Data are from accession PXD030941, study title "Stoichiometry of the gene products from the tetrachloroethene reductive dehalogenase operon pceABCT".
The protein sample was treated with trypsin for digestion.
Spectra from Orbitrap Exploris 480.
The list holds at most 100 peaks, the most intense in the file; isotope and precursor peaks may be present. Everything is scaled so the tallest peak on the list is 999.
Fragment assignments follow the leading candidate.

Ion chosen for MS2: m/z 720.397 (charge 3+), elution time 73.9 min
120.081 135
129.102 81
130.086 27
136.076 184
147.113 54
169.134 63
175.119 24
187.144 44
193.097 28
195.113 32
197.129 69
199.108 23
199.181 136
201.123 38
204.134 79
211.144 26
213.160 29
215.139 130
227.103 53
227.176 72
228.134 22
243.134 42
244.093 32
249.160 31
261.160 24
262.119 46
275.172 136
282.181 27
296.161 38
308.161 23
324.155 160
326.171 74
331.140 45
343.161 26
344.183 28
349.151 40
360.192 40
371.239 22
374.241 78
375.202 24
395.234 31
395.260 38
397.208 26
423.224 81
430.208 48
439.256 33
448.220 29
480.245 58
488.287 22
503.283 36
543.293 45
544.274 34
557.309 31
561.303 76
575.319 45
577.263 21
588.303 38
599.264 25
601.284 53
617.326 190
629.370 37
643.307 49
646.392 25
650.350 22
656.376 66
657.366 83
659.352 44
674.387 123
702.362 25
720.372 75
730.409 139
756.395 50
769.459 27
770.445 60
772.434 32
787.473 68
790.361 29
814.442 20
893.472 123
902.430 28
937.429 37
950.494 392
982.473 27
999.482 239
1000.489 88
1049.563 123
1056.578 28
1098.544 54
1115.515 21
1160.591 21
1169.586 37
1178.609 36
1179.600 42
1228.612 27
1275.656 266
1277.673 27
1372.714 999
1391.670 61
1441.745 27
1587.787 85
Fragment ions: y13 (1372.714); y9 (950.494); y12 (1275.656); y6 (617.326); imm Y (136.076); internal PPE (324.155); y7 (730.409); y3 (275.172); a2 (199.181); imm F (120.081); y10 (1049.563); b6 (674.387); y8 (893.472); b6-NH3 (657.366); y1-H2O (129.102); internal PPEV (423.224); y2 (204.134); b3 (374.241); internal PEV (326.171); b2 (227.176); b7 (787.473); b6-H2O (656.376); b7-NH3 (770.445); internal PPEVG (480.245); y1 (147.113); internal PE (227.103); internal PPEVGY (643.307); internal FN (262.119); b5 (575.319); internal FNS-H2O (331.140); internal FNS (349.151); y11 (1178.609); y5 (503.283); internal NE (244.093); internal PP (195.113); b5-H2O (557.309); internal VI (213.160); internal FNSV (448.220); y1-NH3 (130.086); b7-H2O (769.459); internal IP (211.144); internal NEV (343.161); a6 (646.392); internal IFN (375.202); internal IF (261.160); internal PEV-H2O (308.161); internal PE-CO (199.108); internal IN (228.134); b4 (488.287); y11-H2O (1160.591)
Best hit: LIFNSVIPPEVGYINEVAGK (prob. 0.99)
Modified residues: none
Monoisotopic mass: 2158.1674 Da
Explained intensity: 68%
Backbone bonds with an ion: 17 of 19
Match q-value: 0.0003
Observed mass: 2158.169 Da
Order taken from the database: E16-V17